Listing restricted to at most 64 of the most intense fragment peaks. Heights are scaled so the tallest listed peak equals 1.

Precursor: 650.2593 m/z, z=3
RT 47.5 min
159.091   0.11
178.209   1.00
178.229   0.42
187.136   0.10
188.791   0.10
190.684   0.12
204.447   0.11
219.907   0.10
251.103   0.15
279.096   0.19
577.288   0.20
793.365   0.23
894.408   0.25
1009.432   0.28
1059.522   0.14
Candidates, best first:
- YDTGSDDWDTSEK[GG]C[Carbamidomethyl]R, 90%
Monoisotopic mass: 1947.7541 Da
Share of listed intensity explained: 40%
From protein: Type II inositol 1,4,5-trisphosphate 5-phosphatase (INPP5B, P32019)
Position in protein: 584-598
Organism: Homo sapiens
Neutral mass: 1947.756 Da
Residues the ladder does not order: Y1-D2, T3-W8, S11-E12, K13-R15
Fragment matches: 1009.43 y7, 894.41 y6, 793.37 y5, 577.29 y3, 279.10 b2, 251.10 a2, 159.09 immonium W

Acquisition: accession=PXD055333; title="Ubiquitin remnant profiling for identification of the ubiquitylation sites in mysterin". Organism(s): Homo sapiens. Sample details: strain: HEK293T; material: cells; genotype: mysterin RING finger mutant (H4014N) overexpression; extract: K-ε-GG ubiquitin remnant peptide enrichment. The proteins underwent trypsin digestion. Peptides were fragmented with HCD and the spectra were recorded on Orbitrap Fusion Lumos.